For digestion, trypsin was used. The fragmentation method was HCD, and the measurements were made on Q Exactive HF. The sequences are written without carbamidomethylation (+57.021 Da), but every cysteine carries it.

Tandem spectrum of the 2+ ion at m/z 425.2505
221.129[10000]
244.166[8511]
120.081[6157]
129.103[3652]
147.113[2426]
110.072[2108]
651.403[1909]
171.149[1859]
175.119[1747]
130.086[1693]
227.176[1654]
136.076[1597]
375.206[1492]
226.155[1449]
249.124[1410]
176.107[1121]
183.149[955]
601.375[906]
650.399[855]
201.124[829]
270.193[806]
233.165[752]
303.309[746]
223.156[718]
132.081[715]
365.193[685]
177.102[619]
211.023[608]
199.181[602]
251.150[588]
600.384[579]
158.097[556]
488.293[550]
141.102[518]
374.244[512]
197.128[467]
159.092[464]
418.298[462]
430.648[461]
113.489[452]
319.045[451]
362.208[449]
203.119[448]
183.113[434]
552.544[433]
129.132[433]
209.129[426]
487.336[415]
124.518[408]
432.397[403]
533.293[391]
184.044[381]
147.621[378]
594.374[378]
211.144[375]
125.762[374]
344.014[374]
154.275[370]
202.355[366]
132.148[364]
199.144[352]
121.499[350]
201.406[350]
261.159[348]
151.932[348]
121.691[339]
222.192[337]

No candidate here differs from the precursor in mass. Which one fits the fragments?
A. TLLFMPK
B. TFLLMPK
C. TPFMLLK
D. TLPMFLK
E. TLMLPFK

B, TFLLMPK.

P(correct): 0.98
Identified fragments: Imm-F 120.081, y1-H2O 129.103, y1-NH3 130.086, y1 147.113, internal LL-CO 199.181, a2 221.129, y2-H2O 226.155, internal LL 227.176, internal FL-CO 233.165, y2 244.166, b2 249.124, internal FL 261.159, b3 362.208, internal FLL 374.244, y3 375.206, y4 488.293, y5 601.375